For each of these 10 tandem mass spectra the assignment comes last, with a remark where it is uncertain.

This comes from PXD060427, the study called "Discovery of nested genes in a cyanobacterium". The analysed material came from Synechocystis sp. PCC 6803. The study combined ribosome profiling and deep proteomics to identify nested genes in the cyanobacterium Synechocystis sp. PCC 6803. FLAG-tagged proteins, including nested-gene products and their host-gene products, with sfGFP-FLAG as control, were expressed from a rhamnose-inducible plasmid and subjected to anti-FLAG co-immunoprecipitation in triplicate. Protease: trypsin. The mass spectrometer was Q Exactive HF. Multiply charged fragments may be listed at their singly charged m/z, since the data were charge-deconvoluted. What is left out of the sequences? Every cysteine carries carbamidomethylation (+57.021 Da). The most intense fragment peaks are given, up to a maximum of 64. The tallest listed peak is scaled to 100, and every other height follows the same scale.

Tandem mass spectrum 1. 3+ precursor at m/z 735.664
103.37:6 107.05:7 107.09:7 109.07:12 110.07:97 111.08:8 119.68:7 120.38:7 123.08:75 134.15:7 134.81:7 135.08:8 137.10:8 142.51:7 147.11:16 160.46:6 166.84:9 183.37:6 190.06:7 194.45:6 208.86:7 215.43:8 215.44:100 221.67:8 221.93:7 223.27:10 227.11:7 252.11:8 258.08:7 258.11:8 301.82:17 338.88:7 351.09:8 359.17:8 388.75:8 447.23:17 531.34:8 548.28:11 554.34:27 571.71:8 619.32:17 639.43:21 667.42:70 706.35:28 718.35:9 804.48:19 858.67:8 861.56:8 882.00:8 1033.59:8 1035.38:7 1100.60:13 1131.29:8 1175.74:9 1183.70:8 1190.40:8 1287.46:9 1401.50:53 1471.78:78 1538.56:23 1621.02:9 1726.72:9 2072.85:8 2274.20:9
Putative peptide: unidentified

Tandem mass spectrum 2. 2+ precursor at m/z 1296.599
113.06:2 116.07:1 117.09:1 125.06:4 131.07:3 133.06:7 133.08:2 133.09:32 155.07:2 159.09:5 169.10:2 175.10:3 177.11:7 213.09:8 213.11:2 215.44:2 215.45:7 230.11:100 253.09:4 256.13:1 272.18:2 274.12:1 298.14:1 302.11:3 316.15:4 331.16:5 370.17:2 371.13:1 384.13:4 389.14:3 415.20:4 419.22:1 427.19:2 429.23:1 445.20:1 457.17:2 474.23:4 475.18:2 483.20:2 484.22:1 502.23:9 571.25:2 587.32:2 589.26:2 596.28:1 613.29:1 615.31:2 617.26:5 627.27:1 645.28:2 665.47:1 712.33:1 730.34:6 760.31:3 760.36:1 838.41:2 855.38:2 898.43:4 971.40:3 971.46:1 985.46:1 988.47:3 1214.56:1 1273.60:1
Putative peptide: no confident match

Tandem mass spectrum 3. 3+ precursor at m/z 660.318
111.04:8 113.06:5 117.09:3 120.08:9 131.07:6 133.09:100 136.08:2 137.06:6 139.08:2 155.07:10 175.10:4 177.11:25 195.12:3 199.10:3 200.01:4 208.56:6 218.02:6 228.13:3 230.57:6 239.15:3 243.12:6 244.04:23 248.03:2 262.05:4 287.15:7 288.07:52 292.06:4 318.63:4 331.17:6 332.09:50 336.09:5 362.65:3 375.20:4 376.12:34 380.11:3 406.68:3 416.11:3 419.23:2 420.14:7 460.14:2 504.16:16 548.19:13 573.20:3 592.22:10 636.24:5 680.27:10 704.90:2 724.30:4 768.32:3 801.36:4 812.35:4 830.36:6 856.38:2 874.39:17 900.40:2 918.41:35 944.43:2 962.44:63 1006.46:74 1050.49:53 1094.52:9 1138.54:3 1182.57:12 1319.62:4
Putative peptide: not identified

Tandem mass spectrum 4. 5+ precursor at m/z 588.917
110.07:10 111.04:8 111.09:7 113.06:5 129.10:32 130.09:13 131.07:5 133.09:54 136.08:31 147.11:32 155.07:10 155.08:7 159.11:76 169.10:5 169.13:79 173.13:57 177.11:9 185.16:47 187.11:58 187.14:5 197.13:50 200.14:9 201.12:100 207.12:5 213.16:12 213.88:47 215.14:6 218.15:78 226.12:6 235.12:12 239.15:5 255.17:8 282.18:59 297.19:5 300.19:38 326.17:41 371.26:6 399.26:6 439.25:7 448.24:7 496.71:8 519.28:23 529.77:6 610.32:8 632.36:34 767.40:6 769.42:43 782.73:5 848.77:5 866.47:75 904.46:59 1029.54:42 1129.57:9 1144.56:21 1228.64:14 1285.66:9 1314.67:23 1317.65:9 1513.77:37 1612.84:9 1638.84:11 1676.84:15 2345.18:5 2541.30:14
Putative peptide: VSLVPVEIGDRHPGAVGIDYPHLATEAK
Confidence: confident
Mods: none
Elemental formula: C132H210N36O40
Explained intensity: 71%
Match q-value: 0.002
Ions assigned: y1 (147.11); y2 (218.15); y4 (448.24); y5 (519.28); y6 (632.36); y7 (769.42); y8 (866.47); y9 (1029.54); y10 (1144.56); y12 (1314.67); y16 (1638.84); y22 3+ (782.73); b2 (187.11); b3 (300.19); b4 (399.26); y1-H2O (129.10); y1-NH3 (130.09); y2-H2O (200.14); y2-NH3 (201.12); b2-H2O (169.10); b3-H2O (282.18); a2 (159.11); a4 (371.26); internal PG (155.08); internal VP-CO (169.13); internal LV-CO (185.16); internal VP (197.13); internal HP-CO (207.12); internal LV (213.16); internal PGA (226.12); internal HP (235.12); internal PVE (326.17); internal PVEI (439.25); Imm-H (110.07); Imm-Y (136.08)

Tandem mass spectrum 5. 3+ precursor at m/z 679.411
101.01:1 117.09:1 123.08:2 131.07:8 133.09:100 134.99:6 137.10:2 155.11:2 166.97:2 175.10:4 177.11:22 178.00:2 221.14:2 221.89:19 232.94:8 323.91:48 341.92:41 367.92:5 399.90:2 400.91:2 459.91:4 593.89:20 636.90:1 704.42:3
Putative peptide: no reliable match

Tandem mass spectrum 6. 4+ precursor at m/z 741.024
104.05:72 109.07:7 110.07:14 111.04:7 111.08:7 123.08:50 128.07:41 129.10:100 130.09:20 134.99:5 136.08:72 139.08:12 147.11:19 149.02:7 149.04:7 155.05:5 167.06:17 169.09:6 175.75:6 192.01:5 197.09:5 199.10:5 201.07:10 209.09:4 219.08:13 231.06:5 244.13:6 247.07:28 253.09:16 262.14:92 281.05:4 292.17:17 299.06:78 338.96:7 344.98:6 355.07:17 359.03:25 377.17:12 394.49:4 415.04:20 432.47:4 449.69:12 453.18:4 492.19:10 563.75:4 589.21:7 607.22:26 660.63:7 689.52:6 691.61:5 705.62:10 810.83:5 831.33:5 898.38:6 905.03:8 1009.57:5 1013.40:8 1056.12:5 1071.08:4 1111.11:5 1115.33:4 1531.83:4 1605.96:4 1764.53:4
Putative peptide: no peptide assigned

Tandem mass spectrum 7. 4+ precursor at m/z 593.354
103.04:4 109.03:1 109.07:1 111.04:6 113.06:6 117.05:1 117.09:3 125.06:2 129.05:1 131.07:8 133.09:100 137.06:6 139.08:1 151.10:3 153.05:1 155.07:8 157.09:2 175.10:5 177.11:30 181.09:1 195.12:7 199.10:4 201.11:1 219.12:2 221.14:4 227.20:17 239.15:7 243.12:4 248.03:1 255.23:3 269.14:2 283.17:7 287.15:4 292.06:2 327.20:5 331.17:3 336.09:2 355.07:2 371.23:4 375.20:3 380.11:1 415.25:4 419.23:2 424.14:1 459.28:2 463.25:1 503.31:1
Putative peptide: unassigned

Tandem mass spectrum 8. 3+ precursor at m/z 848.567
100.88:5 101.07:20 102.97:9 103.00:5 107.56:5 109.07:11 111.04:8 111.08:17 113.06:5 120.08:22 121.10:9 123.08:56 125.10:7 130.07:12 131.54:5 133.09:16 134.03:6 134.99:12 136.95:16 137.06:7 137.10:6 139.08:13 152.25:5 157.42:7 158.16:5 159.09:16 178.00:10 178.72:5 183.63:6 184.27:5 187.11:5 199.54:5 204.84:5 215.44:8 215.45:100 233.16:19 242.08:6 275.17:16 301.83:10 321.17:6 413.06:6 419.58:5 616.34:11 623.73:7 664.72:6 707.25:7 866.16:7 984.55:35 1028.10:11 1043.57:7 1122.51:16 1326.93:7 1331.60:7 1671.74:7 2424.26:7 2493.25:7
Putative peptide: no confident match

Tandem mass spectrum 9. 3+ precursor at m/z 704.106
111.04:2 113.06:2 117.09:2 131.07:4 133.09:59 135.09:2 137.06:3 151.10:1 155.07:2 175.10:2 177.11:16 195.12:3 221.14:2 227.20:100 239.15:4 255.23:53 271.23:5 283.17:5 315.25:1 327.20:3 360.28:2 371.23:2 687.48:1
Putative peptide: unknown

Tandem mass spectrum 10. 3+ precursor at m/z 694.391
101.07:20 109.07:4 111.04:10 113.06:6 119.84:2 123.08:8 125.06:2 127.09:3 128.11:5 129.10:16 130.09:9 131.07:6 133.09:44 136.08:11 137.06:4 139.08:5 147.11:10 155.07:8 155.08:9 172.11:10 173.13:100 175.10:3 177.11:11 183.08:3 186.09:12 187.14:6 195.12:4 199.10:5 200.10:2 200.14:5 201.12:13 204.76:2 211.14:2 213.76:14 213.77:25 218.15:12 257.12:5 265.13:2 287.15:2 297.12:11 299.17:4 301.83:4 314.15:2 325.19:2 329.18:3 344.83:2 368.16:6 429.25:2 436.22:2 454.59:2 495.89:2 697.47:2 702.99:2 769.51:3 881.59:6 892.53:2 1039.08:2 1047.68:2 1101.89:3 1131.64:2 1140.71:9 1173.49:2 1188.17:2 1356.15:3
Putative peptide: QQITVRGNRGAVNLADGIAK
Confidence: possible
Ions assigned: y1 (147.11); y2 (218.15); b2 (257.12); y1-H2O (129.10); y1-NH3 (130.09); y2-H2O (200.14); y2-NH3 (201.12); a1 (101.07)